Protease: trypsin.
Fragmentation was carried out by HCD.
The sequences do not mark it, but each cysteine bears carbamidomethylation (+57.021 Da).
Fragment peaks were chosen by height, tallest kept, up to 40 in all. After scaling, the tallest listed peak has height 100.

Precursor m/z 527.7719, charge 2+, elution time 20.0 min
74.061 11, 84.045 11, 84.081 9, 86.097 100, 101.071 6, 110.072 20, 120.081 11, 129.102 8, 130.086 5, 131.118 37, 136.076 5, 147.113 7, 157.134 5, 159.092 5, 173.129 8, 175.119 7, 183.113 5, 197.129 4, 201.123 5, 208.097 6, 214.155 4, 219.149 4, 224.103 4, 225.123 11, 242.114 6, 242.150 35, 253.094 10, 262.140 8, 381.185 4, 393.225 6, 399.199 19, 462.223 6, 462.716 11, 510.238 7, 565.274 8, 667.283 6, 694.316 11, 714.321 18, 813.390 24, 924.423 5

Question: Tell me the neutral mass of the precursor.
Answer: Taking the proton mass 1.00728 off the m/z and then multiplying by 2 gives 1053.529 Da.

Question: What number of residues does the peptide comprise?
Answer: It has 8 residues.

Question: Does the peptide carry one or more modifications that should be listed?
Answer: No.

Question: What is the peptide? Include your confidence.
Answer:
  LQVWEHDK (99%)

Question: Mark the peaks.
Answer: 86.097 L/I immonium, 242.150 b2, 813.390 y6, 110.072 H immonium, 399.199 y3, 714.321 y5, 84.045 E-H2O immonium, 225.123 b2-NH3, 462.716 y7-NH3 2+, 253.094 int(HD), 84.081 K-NH3 immonium, 262.140 y2, 129.102 y1-H2O, 147.113 y1, 462.223 y7-H2O 2+, 101.071 Q immonium, 159.092 W immonium, 130.086 y1-NH3, 924.423 y7-NH3, 214.155 a2, 381.185 y3-H2O

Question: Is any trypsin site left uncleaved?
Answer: No, none.

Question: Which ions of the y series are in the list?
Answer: y1, y2, y3, y5 and y6.

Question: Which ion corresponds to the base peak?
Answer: The peak at m/z 86.097 is assigned to L/I immonium, which represents the immonium ion of leucine or isoleucine.

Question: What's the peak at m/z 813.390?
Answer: The peak at m/z 813.390 is y6: the last 6 residues (VWEHDK), charge 1+.